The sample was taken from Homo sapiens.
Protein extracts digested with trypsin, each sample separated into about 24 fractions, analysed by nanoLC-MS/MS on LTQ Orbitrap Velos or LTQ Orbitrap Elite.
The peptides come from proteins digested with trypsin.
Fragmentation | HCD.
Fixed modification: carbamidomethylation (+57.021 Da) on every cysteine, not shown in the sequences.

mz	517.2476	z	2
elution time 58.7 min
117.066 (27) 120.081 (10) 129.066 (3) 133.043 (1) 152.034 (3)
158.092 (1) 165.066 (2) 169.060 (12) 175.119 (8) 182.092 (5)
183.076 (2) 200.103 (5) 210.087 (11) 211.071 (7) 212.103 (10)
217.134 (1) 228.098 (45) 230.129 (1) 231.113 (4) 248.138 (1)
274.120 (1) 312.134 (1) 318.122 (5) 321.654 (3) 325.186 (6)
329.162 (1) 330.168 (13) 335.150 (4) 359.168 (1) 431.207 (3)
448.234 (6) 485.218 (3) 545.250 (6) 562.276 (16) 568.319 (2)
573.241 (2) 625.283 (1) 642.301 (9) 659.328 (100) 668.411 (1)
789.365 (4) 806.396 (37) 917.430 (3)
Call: (ac)-GQFPNLCR (99%)
Intensity explained: 82% | Bond coverage: 6 of 7 | Protein's organism: Homo sapiens | Observed mass: 1032.481 Da | Stretches of unproven order: G1-Q2
Marked peaks: imm. F = 120.08, imm. C(cam) = 133.04, y1-NH3 = 158.09, y1 = 175.12, a2 = 200.10, b2-H2O = 210.09, b2-NH3 = 211.07, int. PN = 212.10, b2 = 228.10, int. LC = 274.12, y2-NH3 = 318.12, y5-NH3++ = 321.65, int. PNL = 325.19, y5++ = 330.17, y2 = 335.15, int. FPN = 359.17, y3-NH3 = 431.21, y3 = 448.23, int. PNLC = 485.22, y4-NH3 = 545.25, y4 = 562.28, y5-NH3 = 642.30, y5 = 659.33, y6-NH3 = 789.37, y6 = 806.40, y7-NH3 = 917.43